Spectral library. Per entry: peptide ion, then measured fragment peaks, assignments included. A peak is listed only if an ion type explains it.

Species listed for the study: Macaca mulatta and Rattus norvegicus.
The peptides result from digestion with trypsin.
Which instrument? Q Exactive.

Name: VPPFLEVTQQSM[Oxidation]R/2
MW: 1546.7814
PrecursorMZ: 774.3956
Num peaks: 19
120.081 999 imm(F)
169.133 606 a2+
175.119 219 y1+
197.128 439 b2+
311.170 519 VTQ-H2O internal
329.181 709 VTQ internal
455.265 240 PPFL internal
584.308 182 PPFLE internal
692.865 674 y12-CH4SO++
702.354 150 y6-CH4SO+
724.862 789 y12++
766.356 185 y6+
801.427 199 y7-CH4SO+
865.421 178 y7+
930.466 266 y8-CH4SO+
994.465 249 y8+
1107.550 172 y9+
1287.665 670 y11-CH4SO+
1351.662 639 y11+
Confidence: near certain, 99%

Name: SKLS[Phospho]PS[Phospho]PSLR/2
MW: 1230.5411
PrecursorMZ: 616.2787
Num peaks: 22
86.097 274 imm(L/I)
173.128 41 SL-CO internal
175.119 229 y1+
183.113 37 SL-H2O internal
198.123 107 b2-H2O+
199.107 80 b2-NH3+
201.123 72 SL internal
216.134 477 b2+
311.207 281 b3-H2O+
329.219 208 b3+
398.239 459 b4-H3PO4+
459.725 97 y8-H3PO4++
472.287 691 y4+
496.214 37 b4+
523.769 40 y9-H3PO4++
541.304 39 y5-H3PO4+
567.288 675 precursor-H3PO4++
638.361 999 y6-H3PO4+
662.291 44 b6-H3PO4+
736.330 161 y6+
805.361 177 y7-H3PO4+
918.443 358 y8-H3PO4+
Confidence: near certain, 99%

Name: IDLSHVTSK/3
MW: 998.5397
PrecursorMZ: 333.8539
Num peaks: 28
72.081 15 imm(V)
84.081 138 imm(K-NH3)
86.097 999 imm(L/I)
88.040 10 imm(D)
109.065 14 y2-NH3++
110.071 88 imm(H)
129.102 131 y1-H2O+
130.086 66 y1-NH3+
147.113 77 y1+
201.123 432 a2+
209.139 12 HV-CO internal
216.133 13 y2-H2O+
225.097 79 SH internal
229.118 66 b2+
234.144 62 y2+
237.134 42 HV internal
286.164 49 y5++
324.166 72 SHV internal
329.678 72 y6++
338.182 14 LSH internal
386.220 31 y7++
425.213 45 SHVT internal
434.261 90 y4+
443.733 33 y8++
453.208 41 DLSH internal
571.317 55 y5+
640.338 16 y6-H2O+
658.350 161 y6+
Confidence: near certain, 99%